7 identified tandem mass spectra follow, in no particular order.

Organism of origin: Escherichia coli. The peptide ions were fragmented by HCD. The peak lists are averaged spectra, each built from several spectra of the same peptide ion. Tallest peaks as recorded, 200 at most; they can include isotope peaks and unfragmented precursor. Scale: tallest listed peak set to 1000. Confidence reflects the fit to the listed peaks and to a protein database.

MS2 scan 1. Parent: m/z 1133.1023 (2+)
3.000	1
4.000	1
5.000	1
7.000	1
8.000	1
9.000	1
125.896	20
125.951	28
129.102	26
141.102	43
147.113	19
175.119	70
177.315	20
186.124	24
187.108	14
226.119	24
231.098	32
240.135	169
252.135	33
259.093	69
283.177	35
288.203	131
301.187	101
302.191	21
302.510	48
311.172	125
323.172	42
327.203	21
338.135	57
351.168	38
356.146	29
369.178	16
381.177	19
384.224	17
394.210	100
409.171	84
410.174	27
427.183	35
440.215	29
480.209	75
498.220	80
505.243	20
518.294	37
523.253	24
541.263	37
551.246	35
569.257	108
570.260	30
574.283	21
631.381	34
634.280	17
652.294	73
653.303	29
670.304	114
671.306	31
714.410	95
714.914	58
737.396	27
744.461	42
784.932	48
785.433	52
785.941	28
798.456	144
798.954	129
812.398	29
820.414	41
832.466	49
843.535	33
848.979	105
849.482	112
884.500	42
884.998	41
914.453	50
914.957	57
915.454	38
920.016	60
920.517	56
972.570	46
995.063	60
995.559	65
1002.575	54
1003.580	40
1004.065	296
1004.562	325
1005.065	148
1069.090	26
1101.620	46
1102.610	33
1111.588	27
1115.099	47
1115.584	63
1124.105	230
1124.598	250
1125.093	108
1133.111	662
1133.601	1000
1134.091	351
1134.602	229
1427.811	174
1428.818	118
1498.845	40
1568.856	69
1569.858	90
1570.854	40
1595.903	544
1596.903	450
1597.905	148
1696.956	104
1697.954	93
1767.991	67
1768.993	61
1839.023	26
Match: EEPAAATPAPTKEEVLLTEIR (99%)
Mods: none
Monoisotopic mass: 2264.1900 Da
Interpreted peaks:
175.12	y1
288.20	y2
518.29	y4
631.38	y5
744.46	y6
843.54	y7
972.57	y8
1101.62	y9
1427.81	y12
714.41	y12++
1498.85	y13
1595.90	y14
798.46	y14++
1696.96	y15
848.98	y15++
1767.99	y16
884.50	y16++
1839.02	y17
920.02	y17++
1004.07	y19++
259.09	b2
356.15	b3
427.18	b4
498.22	b5
569.26	b6
670.30	b7
995.06	y19-H2O++
338.14	b3-H2O
409.17	b4-H2O
480.21	b5-H2O
551.25	b6-H2O
652.29	b7-H2O
574.28	b12-NH3++
231.10	a2
541.26	a6
1124.11	precursor-H2O++
1133.11	precursor++
240.14	int PAA
311.17	int PAAA
327.20	int PTK
369.18	int EPAA
410.17	b4-H2O isotope
570.26	b6 isotope
653.30	b7-H2O isotope
671.31	b7 isotope
714.91	y12++ isotope
798.95	y14++ isotope
849.48	y15++ isotope
885.00	y16++ isotope
920.52	y17++ isotope
995.56	y19-H2O++ isotope
1004.56	y19++ isotope
1005.07	y19++ 2nd isotope
1102.61	y9 isotope
1124.60	precursor-H2O++ isotope
1125.09	precursor-H2O++ 2nd isotope
1133.60	precursor++ isotope
1134.09	precursor++ 2nd isotope
1134.60	precursor++ 3rd isotope
1428.82	y12 isotope
1596.90	y14 isotope
1597.91	y14 2nd isotope
1697.95	y15 isotope
1768.99	y16 isotope

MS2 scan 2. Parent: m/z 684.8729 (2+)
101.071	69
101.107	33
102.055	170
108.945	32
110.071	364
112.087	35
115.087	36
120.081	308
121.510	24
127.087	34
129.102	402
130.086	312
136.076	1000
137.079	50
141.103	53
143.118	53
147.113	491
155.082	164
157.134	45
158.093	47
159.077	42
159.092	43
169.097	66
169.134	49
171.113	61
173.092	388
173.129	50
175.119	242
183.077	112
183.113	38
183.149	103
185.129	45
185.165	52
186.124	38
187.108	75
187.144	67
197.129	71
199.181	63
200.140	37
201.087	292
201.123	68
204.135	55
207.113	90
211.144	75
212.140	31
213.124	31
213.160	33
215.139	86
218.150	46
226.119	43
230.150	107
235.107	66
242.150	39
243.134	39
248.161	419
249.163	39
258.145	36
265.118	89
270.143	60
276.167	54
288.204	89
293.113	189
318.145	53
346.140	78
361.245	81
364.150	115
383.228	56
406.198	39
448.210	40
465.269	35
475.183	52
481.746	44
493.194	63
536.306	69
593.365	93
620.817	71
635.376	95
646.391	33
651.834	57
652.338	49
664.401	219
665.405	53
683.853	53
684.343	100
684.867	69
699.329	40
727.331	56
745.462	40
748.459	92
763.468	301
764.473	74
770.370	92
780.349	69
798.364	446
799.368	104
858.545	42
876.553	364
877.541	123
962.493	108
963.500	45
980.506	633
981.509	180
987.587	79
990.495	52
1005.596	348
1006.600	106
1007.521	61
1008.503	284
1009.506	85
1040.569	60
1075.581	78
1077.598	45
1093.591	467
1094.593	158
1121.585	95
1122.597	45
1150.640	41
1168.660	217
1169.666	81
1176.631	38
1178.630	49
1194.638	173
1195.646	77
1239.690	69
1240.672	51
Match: EAYELVAPILTK plus a sodium ion in place of a proton (+21.982 Da), site not determined (99%)
Source protein: 6-phosphogluconate dehydrogenase, decarboxylating (gnd, P00350)
Interpreted peaks:
147.11	y1
248.16	y2
361.25	y3
1005.60	y9
1168.66	y10
1239.69	y11
201.09	b2
364.15	b3
727.33	b6
798.36	b7
1008.50	b9
1121.59	b10
129.10	y1-H2O
130.09	y1-NH3
230.15	y2-H2O
987.59	y9-H2O
1150.64	y10-H2O
183.08	b2-H2O
346.14	b3-H2O
780.35	b7-H2O
990.50	b9-H2O
102.06	a1
173.09	a2
699.33	a6
770.37	a7
980.51	a9
1093.59	a10
684.87	precursor++
141.10	int AP-CO
143.12	int VA-CO
169.10	int AP
171.11	int VA
183.15	int PI-CO
185.17	int LV-CO
187.14	int LT-CO
197.13	int LT-H2O
207.11	int AY-CO
211.14	int PI
213.16	int LV
215.14	int LT
235.11	int AY
265.12	int E[Cation:Na]L
101.11	imm. K
136.08	imm. Y
137.08	imm. Y isotope
249.16	y2 isotope
799.37	b7 isotope
981.51	a9 isotope
1006.60	y9 isotope
1009.51	b9 isotope
1094.59	a10 isotope
1122.60	b10 isotope
1169.67	y10 isotope

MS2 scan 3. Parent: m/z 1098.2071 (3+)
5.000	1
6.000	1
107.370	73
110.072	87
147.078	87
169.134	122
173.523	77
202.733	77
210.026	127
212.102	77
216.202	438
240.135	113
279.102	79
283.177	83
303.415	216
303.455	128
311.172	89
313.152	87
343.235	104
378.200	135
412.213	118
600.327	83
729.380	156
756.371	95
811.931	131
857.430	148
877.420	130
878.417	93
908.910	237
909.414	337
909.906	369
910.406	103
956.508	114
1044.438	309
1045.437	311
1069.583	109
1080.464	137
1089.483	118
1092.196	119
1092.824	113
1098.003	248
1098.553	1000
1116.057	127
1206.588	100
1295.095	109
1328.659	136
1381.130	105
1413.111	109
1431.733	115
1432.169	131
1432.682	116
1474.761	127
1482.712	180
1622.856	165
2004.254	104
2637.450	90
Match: EQTPEKETEVQNEQPVVEEIVQEQEPVK (90%)
Mods: none
Monoisotopic mass: 3291.5994 Da
Interpreted peaks:
343.24	y3
600.33	y5
729.38	y6
857.43	y7
956.51	y8
1069.58	y9
1622.86	y14
811.93	y14++
1092.20	precursor-H2O+++

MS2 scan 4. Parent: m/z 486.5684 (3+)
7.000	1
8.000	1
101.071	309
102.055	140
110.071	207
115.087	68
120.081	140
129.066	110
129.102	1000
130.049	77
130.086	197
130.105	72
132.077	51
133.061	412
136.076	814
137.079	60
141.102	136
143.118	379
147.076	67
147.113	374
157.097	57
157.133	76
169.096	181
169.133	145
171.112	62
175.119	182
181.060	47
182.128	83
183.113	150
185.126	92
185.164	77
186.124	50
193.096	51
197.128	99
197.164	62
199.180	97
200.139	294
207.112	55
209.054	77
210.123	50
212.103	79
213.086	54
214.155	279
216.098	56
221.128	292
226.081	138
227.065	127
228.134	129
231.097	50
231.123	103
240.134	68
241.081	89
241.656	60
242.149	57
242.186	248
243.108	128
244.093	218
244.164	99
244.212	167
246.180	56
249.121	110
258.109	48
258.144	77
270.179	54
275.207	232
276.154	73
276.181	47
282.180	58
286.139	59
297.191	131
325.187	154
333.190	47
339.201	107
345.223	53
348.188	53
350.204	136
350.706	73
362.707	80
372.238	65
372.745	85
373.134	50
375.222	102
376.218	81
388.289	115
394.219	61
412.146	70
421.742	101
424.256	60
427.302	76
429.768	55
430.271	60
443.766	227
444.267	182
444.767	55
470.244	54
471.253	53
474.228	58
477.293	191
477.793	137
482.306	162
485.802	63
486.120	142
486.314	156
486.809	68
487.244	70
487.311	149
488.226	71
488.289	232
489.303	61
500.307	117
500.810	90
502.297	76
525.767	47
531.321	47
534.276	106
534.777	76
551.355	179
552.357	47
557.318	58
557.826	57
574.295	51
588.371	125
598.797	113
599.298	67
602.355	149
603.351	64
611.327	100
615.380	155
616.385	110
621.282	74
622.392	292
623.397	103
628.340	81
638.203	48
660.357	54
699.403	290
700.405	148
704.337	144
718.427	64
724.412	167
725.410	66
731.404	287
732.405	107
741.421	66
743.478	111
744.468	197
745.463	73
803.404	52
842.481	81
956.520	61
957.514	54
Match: DQEENGYAYIKK (99%)
Mods: none
Monoisotopic mass: 1456.6834 Da
Source protein: Hydrogenase-2 operon protein HybA (hybA, P0AAJ8)
Interpreted peaks:
147.11	y1
275.21	y2
388.29	y3
551.36	y4
276.18	y4++
622.39	y5
842.48	y7
421.74	y7++
956.52	y8
244.09	b2
373.13	b3
129.10	y1-H2O
130.09	y1-NH3
534.28	y9-H2O++
598.80	y10-H2O++
226.08	b2-H2O
227.07	b2-NH3
216.10	a2
348.19	int AYI
101.07	imm. Q
102.06	imm. E
136.08	imm. Y
130.11	y1-H2O isotope
137.08	imm. Y isotope
534.78	y9-H2O++ isotope
552.36	y4 isotope
599.30	y10-H2O++ isotope
623.40	y5 isotope
957.51	y8 isotope

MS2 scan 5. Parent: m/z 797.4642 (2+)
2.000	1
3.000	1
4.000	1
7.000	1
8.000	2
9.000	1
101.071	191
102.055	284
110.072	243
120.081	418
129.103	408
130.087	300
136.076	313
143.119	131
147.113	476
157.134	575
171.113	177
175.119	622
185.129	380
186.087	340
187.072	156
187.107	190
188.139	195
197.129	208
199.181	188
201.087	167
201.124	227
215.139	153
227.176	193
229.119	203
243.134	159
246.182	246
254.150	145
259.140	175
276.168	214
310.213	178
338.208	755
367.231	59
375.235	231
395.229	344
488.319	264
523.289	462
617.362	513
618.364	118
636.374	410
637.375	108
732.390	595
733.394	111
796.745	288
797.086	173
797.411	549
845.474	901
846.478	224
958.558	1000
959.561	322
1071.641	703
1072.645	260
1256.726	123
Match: E[Glu->pyro-Glu]LLGQLLLDEIVTR (99%)
Mods: cyclisation to pyroglutamate on E1
Monoisotopic mass: 1592.9138 Da
Source protein: Coenzyme A biosynthesis bifunctional protein CoaBC (coaBC, P0ABQ0)
Interpreted peaks:
175.12	y1
276.17	y2
375.24	y3
488.32	y4
617.36	y5
732.39	y6
845.47	y7
958.56	y8
1071.64	y9
1256.73	y11
338.21	b3
395.23	b4
523.29	b5
636.37	b6
259.14	y2-NH3
197.13	a2
310.21	a3
367.23	a4
143.12	int LG-CO
171.11	int LG
186.09	int GQ
199.18	int LL-CO
201.12	int VT
215.14	int EI-CO
227.18	int LL
229.12	int LD
243.13	int EI
101.07	imm. Q
102.06	imm. E
618.36	y5 isotope
637.38	b6 isotope
733.39	y6 isotope
846.48	y7 isotope
959.56	y8 isotope
1072.65	y9 isotope

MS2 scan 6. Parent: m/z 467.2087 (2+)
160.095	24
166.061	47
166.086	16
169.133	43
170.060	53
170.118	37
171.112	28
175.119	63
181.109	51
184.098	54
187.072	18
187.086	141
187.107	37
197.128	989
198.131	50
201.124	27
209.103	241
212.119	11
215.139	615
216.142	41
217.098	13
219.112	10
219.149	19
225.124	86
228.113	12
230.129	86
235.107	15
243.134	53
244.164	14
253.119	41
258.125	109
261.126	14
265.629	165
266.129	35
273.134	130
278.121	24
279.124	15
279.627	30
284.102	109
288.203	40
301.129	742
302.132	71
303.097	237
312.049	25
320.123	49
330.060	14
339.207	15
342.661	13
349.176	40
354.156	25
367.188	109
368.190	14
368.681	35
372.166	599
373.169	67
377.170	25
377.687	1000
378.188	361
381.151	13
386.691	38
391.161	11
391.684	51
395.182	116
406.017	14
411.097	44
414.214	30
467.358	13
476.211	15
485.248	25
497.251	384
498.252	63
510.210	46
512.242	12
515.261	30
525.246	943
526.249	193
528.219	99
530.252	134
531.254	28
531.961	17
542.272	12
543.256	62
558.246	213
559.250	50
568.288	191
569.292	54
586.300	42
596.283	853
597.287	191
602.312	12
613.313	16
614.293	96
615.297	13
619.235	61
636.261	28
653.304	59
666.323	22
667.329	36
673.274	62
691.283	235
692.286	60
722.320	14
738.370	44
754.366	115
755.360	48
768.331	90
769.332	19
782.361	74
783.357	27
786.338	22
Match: EIYHAWD (98%)
Mods: none
Monoisotopic mass: 932.4028 Da
Source protein: Transketolase 2 (tktB, P33570)
Interpreted peaks:
320.12	y2
391.16	y3
528.22	y4
691.28	y5
243.13	b2
543.26	b4
614.29	b5
510.21	y4-H2O
673.27	y5-H2O
225.12	b2-H2O
525.25	b4-H2O
596.28	b5-H2O
782.36	b6-H2O
391.68	b6-H2O++
215.14	a2
515.26	a4
586.30	a5
372.17	int YHA
395.18	int HAW
414.21	int IYH
485.25	int IYHA
558.25	int YHAW
216.14	a2 isotope
373.17	int YHA isotope
526.25	b4-H2O isotope
559.25	int YHAW isotope
597.29	b5-H2O isotope
615.30	b5 isotope
692.29	y5 isotope
783.36	b6-H2O isotope

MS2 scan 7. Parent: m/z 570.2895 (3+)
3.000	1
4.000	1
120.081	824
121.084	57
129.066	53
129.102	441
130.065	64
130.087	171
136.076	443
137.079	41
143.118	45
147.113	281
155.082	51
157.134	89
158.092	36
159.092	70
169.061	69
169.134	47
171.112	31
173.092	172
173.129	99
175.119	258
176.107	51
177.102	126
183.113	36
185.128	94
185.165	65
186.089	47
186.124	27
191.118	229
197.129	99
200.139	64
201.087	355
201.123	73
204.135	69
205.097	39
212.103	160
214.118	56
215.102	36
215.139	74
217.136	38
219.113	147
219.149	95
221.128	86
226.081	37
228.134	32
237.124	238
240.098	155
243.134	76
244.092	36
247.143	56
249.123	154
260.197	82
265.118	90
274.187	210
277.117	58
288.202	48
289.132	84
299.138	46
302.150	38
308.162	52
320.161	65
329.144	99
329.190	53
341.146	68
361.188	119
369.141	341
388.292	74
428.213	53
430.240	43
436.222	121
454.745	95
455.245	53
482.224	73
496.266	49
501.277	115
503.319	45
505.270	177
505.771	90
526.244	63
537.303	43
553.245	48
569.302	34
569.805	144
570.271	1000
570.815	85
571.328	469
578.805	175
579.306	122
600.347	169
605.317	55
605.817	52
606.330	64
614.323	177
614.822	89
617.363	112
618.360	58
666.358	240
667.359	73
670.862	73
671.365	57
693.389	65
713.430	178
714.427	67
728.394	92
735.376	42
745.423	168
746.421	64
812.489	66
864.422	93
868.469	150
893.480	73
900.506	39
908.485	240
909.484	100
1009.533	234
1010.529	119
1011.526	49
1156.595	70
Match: E[Glu->pyro-Glu]GAELAFTYQNDKLK (99%)
Mods: cyclisation to pyroglutamate on E1
Monoisotopic mass: 1707.8468 Da
Source protein: Enoyl-[acyl-carrier-protein] reductase [NADH] FabI (fabI, P0AEK4)
Interpreted peaks:
147.11	y1
260.20	y2
388.29	y3
503.32	y4
617.36	y5
745.42	y6
908.49	y7
454.75	y7++
1009.53	y8
505.27	y8++
1156.60	y9
578.81	y9++
614.32	y10++
670.86	y11++
169.06	b2
240.10	b3
369.14	b4
482.22	b5
129.10	y1-H2O
130.09	y1-NH3
728.39	y6-NH3
496.27	y8-H2O++
605.32	y10-H2O++
212.10	a3
341.15	a4
129.07	int GA
157.13	int LA-CO
173.09	int AE-CO
185.13	int LA
191.12	int AF-CO
201.09	int AE
215.14	int EL-CO
219.11	int AF
221.13	int FT-CO
237.12	int TY-CO
243.13	int EL
249.12	int FT
265.12	int TY
302.15	int AFT-H2O
320.16	int AFT
120.08	imm. F
136.08	imm. Y
121.08	imm. F isotope
137.08	imm. Y isotope
455.25	y7++ isotope
505.77	y8++ isotope
579.31	y9++ isotope
605.82	y10-H2O++ isotope
614.82	y10++ isotope
618.36	y5 isotope
671.37	y11++ isotope
746.42	y6 isotope
909.48	y7 isotope
1010.53	y8 isotope
1011.53	y8 2nd isotope